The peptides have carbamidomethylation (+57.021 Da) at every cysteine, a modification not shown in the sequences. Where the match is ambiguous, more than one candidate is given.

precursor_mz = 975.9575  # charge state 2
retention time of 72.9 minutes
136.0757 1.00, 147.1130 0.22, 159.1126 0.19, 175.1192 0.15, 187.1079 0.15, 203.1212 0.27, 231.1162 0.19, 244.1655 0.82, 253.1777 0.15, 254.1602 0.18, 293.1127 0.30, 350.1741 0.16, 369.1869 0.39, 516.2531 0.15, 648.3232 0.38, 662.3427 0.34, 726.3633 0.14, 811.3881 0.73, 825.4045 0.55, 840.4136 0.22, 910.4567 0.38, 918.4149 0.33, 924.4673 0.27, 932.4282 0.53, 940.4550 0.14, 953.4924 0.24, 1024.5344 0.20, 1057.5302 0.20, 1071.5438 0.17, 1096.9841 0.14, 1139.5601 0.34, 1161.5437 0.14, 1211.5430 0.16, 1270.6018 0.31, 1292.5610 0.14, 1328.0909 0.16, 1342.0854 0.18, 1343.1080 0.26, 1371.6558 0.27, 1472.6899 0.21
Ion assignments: 147.11 [y1], 726.36 [y6], 840.41 [y7], 953.49 [y8], 1024.53 [y9], 1139.56 [y10], 1270.60 [y11], 1371.66 [y12], 1472.69 [y13], 932.43 [y16++], 187.11 [b2], 350.17 [b3], 159.11 [a2], 136.08 [immonium Y]
Possible sequences: {"SVYETTMDALNYSDTIK": 0.99}
Mods: none; Intensity explained: 37%; Bond coverage: 12 of 16; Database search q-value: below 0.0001; Protein: ATP-citrate synthase (Esi_0175_0014, D7FN48); Organism: Ectocarpus siliculosus; Neutral mass: 1949.900 Da; Order not shown by the fragments: Y12-I16

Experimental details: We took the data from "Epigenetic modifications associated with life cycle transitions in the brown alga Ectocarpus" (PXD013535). The specimen is from Ectocarpus siliculosus. Conditions of this sample: strain: Ec32; material: histones from isolated nuclei; extract: acid-extracted histones, SDS-PAGE gel band, protease digest. The protease here was trypsin. MS/MS on Q Exactive HF-X, fragmentation by HCD.